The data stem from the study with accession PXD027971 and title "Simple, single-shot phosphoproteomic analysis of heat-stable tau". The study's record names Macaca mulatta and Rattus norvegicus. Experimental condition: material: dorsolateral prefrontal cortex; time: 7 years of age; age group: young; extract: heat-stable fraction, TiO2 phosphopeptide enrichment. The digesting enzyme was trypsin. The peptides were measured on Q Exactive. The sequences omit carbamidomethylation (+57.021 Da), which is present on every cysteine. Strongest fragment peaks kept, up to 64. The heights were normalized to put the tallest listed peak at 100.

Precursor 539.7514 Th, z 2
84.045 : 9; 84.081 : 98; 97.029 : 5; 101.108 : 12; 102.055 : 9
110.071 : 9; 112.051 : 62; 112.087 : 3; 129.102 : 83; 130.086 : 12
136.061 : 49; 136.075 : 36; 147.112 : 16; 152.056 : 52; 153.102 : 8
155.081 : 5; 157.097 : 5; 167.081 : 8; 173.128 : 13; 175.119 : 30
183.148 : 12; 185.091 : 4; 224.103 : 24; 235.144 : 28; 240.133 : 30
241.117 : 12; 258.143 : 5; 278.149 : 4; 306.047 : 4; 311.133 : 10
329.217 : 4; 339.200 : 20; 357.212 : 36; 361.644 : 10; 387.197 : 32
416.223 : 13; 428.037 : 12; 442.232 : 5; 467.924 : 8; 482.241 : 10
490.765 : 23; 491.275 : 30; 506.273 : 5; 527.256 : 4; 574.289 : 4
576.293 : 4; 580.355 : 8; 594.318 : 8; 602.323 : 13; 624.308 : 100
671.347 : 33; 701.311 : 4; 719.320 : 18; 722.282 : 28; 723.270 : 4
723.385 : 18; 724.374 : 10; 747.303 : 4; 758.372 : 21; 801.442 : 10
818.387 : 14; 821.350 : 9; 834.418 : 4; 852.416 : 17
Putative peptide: KEVPAS[+79.9663]PDR
Posterior probability: 0.99
Chemical formula: C42H72N13O18P
Monoisotopic mass: 1077.4856 Da
Explained intensity: 40%
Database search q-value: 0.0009
Neutral mass: 1077.488 Da
Peak assignments: immonium E-H2O 84.045 | immonium K-NH3 84.081 | a1+ 101.108 | immonium E 102.055 | immonium R-NH3 112.087 | y1+ 175.119 | b2-H2O+ 240.133 | b2-NH3+ 241.117 | b2+ 258.143 | a3+ 329.217 | b3-H2O+ 339.200 | b3+ 357.212 | y6++ 361.644 | y3+ 387.197 | y5-H3PO4+ 527.256 | b6-H3PO4+ 594.318 | y6-H3PO4+ 624.308 | y6+ 722.282 | y7+ 821.350 | y8-H3PO4+ 852.416